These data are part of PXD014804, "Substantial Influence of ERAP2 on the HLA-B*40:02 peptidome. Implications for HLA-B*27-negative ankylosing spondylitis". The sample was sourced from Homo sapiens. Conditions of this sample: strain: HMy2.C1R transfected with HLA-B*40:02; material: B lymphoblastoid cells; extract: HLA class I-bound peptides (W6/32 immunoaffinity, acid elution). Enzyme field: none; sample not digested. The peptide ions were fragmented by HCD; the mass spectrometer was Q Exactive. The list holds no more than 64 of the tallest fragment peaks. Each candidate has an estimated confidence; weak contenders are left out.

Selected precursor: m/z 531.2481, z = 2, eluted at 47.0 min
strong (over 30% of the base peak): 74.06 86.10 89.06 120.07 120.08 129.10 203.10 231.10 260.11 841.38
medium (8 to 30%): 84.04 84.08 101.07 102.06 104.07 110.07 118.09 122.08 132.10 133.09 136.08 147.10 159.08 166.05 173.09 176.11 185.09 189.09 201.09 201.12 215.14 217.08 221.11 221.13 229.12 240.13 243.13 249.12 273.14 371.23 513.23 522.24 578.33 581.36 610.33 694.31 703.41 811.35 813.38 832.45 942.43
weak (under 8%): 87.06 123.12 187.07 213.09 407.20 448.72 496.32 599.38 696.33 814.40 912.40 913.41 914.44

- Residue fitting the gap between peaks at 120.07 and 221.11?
  Taking the difference yields 101.04, in agreement with threonine (T), residue mass 101.05.

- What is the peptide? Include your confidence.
  TERGYSFTT
Probability correct: 95%
Runners-up: nothing close

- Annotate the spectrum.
  120.08 is F immonium; 203.10 is a2; 74.06 is a1; 841.38 is b7; 231.10 is b2; 120.07 is y1; 102.06 is y1-H2O; 813.38 is y7-H2O; 84.04 is E-H2O immonium; 221.11 is y2; 136.08 is Y immonium; 694.31 is b6; 942.43 is b8; 522.24 is precursor-H2O++; 407.20 is y7-H2O++; 914.44 is a8; 213.09 is b2-H2O

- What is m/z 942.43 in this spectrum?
  m/z 942.43: b8, the first 8 residues (TERGYSFT), charge 1+.